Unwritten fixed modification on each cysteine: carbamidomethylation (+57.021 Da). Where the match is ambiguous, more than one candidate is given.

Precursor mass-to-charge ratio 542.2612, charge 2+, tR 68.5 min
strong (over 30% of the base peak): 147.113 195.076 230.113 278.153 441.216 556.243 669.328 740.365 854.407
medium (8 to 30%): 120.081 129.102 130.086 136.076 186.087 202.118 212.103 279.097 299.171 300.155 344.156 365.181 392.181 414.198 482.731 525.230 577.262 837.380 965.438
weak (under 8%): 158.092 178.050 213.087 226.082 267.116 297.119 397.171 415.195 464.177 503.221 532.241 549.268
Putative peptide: TQNALDYMK 0.99
Mods: none; Molecular formula: C46H74N12O16S; Bond coverage: 7 of 8; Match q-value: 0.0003; Observed mass: 1082.508 Da; Residues the ladder does not order: T1-Q2
Peak assignments: 129.102 [y1-H2O+], 130.086 [y1-NH3+], 136.076 [immonium Y], 147.113 [y1+], 158.092 [internal-NA-CO], 186.087 [internal-NA], 202.118 [a2+], 212.103 [b2-H2O+], 213.087 [b2-NH3+], 230.113 [b2+], 278.153 [y2+], 279.097 [internal-DY], 299.171 [internal-NAL], 300.155 [internal-ALD], 344.156 [b3+], 392.181 [internal-LDY], 414.198 [internal-NALD], 415.195 [b4+], 441.216 [y3+], 482.731 [y8-H2O++], 556.243 [y4+], 669.328 [y5+], 740.365 [y6+], 837.380 [y7-NH3+], 854.407 [y7+], 965.438 [y8-NH3+]

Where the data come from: Protease for the digest: trypsin. Instrument and fragmentation method: Orbitrap Exploris 480, HCD.